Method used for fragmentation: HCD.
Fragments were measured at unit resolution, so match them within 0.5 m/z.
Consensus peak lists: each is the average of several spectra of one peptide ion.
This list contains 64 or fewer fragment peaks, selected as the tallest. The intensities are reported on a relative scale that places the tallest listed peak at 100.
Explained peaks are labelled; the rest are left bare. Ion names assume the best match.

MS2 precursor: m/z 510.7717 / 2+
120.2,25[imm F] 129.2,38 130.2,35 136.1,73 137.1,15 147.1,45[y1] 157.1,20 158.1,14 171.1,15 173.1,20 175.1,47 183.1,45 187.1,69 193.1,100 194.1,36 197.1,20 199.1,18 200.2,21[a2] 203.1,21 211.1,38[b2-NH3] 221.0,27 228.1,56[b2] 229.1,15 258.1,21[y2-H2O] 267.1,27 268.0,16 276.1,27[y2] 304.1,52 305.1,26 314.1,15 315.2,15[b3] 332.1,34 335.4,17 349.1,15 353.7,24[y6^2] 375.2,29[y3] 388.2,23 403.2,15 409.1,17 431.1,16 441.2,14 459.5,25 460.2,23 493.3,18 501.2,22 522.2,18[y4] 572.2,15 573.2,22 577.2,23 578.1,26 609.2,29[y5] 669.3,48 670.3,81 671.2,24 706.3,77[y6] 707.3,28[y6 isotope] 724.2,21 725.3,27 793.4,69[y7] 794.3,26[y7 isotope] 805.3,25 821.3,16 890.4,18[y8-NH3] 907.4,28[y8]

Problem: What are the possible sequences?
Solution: LNSPSFVEK
Confidence: 99%
Not ruled out: none